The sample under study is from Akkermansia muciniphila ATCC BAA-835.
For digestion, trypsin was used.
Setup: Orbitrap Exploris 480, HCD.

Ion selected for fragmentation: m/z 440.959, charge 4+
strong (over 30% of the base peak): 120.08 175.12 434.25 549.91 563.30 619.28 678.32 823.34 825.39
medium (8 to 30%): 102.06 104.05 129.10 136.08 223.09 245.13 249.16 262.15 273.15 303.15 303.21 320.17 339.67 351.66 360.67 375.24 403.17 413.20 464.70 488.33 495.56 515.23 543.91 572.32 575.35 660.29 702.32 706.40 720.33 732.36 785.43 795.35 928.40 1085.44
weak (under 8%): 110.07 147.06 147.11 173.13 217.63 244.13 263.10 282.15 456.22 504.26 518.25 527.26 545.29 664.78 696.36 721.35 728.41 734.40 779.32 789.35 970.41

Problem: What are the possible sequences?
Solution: IYRPSDTCFDEMKR
Estimated confidence: secure, 99%

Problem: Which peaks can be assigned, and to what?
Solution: [(549.91, "y13+++"), (678.32, "y5"), (120.08, "imm(F)"), (825.39, "y6"), (563.30, "y4"), (434.25, "y3"), (175.12, "y1"), (413.20, "y6++"), (136.08, "imm(Y)"), (104.05, "imm(M)"), (273.15, "y4-H2O++"), (928.40, "y7"), (495.56, "y12+++"), (303.21, "y2"), (320.17, "internal YR"), (339.67, "y5++"), (464.70, "y7++"), (515.23, "y8++"), (102.06, "imm(E)"), (249.16, "a2"), (732.36, "b6"), (217.63, "y3++"), (545.29, "y4-H2O"), (263.10, "internal FD"), (664.78, "y11++"), (282.15, "y4++"), (456.22, "internal RPSD"), (504.26, "internal YRPS")]

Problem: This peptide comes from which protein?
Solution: Histidinol dehydrogenase (Amuc_1714, B2UMH6), residues 3 to 16.

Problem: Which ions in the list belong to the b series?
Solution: b6.